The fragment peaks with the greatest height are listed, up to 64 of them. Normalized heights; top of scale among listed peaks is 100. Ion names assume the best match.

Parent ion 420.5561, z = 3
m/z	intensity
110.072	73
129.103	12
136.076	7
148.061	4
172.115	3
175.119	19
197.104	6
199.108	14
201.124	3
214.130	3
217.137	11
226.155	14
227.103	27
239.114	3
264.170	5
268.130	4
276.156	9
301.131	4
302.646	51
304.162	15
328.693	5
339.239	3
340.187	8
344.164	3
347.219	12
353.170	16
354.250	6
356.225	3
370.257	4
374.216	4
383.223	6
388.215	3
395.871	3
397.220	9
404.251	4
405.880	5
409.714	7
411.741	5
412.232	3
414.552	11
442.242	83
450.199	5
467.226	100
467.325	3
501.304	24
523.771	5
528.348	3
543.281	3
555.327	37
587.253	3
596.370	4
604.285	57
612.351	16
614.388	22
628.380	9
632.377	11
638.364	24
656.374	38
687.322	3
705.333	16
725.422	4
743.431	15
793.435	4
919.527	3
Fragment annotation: [(467.226, "y_3"), (442.242, "b_4"), (110.072, "Imm-H"), (604.285, "y_4"), (302.646, "y_4(2+)"), (656.374, "b_6"), (555.327, "b_5"), (638.364, "b_6-18"), (175.119, "y_1"), (705.333, "y_5"), (353.170, "y_5(2+)"), (304.162, "y_2"), (414.552, "parent-18(3+)"), (397.220, "b_7(2+)"), (628.380, "a_6"), (409.714, "y_6(2+)"), (136.076, "Imm-Y"), (197.104, "b_2-17"), (450.199, "y_3-17"), (523.771, "y_8(2+)"), (328.693, "b_6(2+)"), (301.131, "internal HY"), (793.435, "b_7"), (239.114, "internal TH"), (214.130, "b_2"), (388.215, "b_7-18(2+)"), (687.322, "y_5-18"), (344.164, "y_5-18(2+)"), (587.253, "y_4-17")]
Assignment: GRLDITHYER [99%]
Modified residues: none
Chemical formula: C54H86N18O17
Theoretical neutral mass: 1258.6418 Da
Explained intensity: 69%
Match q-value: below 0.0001
Protein: Alanine--tRNA ligase (alaS, P61710)
Protein positions: 626-635
Organism: Methanococcus maripaludis
Residues whose order the peaks leave open: G1-R2, L3-D4

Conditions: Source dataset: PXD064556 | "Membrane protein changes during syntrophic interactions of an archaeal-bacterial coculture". Organisms in this study: Nitratidesulfovibrio vulgaris str. Hildenborough and Methanococcus maripaludis S2. Recorded for this sample: treatment: monoculture; material: whole cells; medium: CCMA medium, anaerobic, 37 °C; time: stationary phase. The peptides come from proteins digested with trypsin. The instrument in this experiment was Orbitrap Exploris 480; ions were fragmented by HCD.